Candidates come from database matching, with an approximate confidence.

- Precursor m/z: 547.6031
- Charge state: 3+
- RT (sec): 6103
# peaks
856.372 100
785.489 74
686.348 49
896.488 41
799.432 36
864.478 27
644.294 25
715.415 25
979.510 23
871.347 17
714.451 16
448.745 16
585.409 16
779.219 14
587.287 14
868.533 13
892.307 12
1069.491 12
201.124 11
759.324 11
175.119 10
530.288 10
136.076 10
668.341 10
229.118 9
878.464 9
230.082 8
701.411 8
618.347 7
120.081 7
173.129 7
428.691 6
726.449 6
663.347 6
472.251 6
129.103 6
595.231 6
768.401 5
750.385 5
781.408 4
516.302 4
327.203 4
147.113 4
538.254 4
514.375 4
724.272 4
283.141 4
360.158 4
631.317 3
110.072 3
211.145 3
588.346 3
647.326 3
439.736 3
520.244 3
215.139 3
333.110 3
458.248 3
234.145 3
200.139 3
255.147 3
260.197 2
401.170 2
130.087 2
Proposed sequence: VEMVINVPDSMNHR
Confidence in the match: firm, 99%
Modified residues: none; Formula: C68H113N21O22S2; Calculated monoisotopic mass: 1639.7810 Da; Precursor mass error: +3.9 ppm; Intensity explained: 34%; Cleavages seen: 8 of 13; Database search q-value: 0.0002; Organism: Toxoplasma gondii; Measured neutral mass: 1639.787 Da; Residues the ladder does not order: V1-E2, V4-I5, S10-H13
Marked peaks: 175.119 = y1+ | 644.294 = y5+ | 759.324 = y6+ | 856.372 = y7+ | 428.691 = y7++ | 1069.491 = y9+ | 229.118 = b2+ | 360.158 = b3+ | 686.348 = b6+ | 668.341 = b6-H2O+ | 768.401 = b7-NH3+ | 201.124 = a2+ | 327.203 = VIN internal | 110.072 = imm. H

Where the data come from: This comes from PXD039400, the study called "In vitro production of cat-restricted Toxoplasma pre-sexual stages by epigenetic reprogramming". The study's record names Homo sapiens and Toxoplasma gondii RH. Conditions of this sample: strain: RH AP2XII-1 mAID / AP2XI-2 mAID; material: infected human foreskin fibroblast cells; genotype: AP2XII-1 and AP2XI-2 conditional double knockdown (auxin-inducible degron); treatment: indole-3-acetic acid (AP2 depletion); time: 48 h; medium: DMEM with 10% fetal bovine serum. Proteins were proteolysed with trypsin. The instrument in this experiment was Q Exactive HF.